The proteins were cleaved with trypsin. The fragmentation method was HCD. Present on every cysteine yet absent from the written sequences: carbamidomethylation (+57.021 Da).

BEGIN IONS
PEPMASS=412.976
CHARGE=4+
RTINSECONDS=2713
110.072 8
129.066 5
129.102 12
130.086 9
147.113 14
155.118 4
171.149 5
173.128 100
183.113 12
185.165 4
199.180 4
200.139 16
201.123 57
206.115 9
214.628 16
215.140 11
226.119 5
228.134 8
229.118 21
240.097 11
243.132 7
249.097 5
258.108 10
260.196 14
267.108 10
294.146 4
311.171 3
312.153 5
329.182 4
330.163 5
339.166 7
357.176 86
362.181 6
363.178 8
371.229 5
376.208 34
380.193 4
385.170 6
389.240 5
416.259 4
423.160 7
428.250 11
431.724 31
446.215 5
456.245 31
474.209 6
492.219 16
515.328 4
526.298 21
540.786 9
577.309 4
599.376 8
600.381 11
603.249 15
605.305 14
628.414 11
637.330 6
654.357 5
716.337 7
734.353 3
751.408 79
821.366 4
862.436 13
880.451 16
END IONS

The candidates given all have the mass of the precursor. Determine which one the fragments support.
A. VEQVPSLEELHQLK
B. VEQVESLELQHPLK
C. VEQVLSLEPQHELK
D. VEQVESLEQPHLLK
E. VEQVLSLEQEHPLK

C
Matched fragment ions of the b and y series: 5 for A, 5 for B, 12 for C, 5 for D and 9 for E.

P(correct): 0.99
Peak labels: 147.113 y1, 260.196 y2, 389.240 y3, 526.298 y4, 654.357 y5, 751.408 y6, 376.208 y6^2, 880.451 y7, 540.786 y9^2, 229.118 b2, 357.176 b3, 456.245 b4, 129.102 y1-H2O, 130.086 y1-NH3, 371.229 y3-H2O, 637.330 y5-NH3, 862.436 y7-H2O, 431.724 y7-H2O^2, 339.166 b3-H2O, 201.123 a2, 329.182 a3, 428.250 a4, 200.139 int QV-CO, 215.140 int LE-CO, 226.119 int PQ, 228.134 int QV, 240.097 int EQ-H2O, 243.132 int LE, 249.097 int HE-H2O, 258.108 int EQ, 267.108 int HE, 312.153 int SLE-H2O, 330.163 int SLE, 362.181 int HEL-H2O, 363.178 int PQH, 380.193 int HEL, 492.219 int EPQH, 605.305 int PQHEL, 110.072 immonium H